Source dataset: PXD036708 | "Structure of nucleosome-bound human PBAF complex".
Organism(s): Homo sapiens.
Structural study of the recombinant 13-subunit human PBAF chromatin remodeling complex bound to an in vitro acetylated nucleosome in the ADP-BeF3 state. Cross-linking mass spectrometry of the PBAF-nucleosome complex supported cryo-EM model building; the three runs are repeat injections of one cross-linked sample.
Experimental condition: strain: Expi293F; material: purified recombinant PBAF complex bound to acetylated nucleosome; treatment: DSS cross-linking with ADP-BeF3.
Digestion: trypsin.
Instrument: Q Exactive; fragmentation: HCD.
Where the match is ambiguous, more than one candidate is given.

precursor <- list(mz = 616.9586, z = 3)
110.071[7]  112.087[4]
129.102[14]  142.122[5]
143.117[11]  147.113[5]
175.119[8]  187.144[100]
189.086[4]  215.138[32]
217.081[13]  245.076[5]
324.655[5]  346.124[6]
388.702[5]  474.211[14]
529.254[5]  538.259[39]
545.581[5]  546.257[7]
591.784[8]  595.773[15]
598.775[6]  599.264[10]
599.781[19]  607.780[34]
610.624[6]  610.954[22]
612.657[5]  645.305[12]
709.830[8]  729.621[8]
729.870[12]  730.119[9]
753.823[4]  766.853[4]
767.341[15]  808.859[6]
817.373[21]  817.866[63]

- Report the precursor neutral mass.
  Take the m/z, subtract 1.00728, multiply what remains by 3, and you get 1847.854 Da.

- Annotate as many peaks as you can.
  a2 = 187.144 | y14++ = 817.866 | y9++ = 538.259 | b2 = 215.138 | precursor-H2O+++ = 610.954 | y13++ = 767.341 | y10++ = 595.773 | y1-H2O = 129.102 | internal-TD = 217.081 | y11++ = 645.305 | y12++ = 709.830 | internal-TDE = 346.124 | y14-H2O++ = 808.859 | y1 = 147.113 | y9-H2O++ = 529.254 | y14+++ = 545.581 | y6++ = 388.702 | internal-DE = 245.076 | internal-TD-CO = 189.086 | R-NH3 immonium = 112.087

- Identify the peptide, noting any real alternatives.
  TLTDEVN(+0.98)SPDSDRRDK (90%)